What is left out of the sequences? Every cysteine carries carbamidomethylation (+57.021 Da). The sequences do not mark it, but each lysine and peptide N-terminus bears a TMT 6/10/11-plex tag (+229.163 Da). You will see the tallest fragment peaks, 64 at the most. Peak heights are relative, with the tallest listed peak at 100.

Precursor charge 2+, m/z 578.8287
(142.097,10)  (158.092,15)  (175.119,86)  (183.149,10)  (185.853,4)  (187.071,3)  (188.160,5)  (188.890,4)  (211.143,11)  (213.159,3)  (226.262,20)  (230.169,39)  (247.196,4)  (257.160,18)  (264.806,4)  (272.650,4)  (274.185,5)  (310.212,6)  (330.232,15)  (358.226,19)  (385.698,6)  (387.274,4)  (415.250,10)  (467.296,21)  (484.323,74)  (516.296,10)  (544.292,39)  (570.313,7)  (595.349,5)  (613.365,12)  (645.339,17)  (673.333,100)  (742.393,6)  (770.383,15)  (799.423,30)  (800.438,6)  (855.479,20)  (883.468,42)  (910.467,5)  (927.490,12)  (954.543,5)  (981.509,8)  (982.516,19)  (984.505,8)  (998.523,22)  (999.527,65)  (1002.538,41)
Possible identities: {"QGEEPLVR": 0.99}
Precursor mass error: -1.9 ppm
Explained intensity: 72%
Backbone bonds with an ion: 7 of 7
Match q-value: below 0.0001
Precursor neutral mass: 1155.643 Da
Order taken from the database: none
Peak identities:
m/z 673.333: b4
m/z 175.119: y1
m/z 484.323: y4
m/z 883.468: b6
m/z 230.169: intact tag
m/z 544.292: b3
m/z 799.423: y7
m/z 467.296: y4-NH3
m/z 855.479: a6
m/z 358.226: b1
m/z 257.160: y2-NH3
m/z 645.339: a4
m/z 330.232: a1
m/z 158.092: y1-NH3
m/z 770.383: b5
m/z 613.365: y5
m/z 211.143: internal PL
m/z 516.296: a3
m/z 415.250: b2
m/z 183.149: internal PL-CO
m/z 570.313: prec-NH3^2+
m/z 310.212: internal PLV
m/z 742.393: a5
m/z 274.185: y2
m/z 595.349: y5-H2O
m/z 387.274: y3
m/z 187.071: internal GE
m/z 213.159: internal LV

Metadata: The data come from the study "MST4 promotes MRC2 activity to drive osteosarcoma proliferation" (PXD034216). The sample was sourced from Homo sapiens. Recorded for this sample: strain: SaOS-2; material: osteosarcoma cells; tmt mix: MST4 overexpression and empty vector control, three replicates each. The proteins had been digested by trypsin. For these measurements the instrument was Orbitrap Fusion and fragmentation was done by HCD.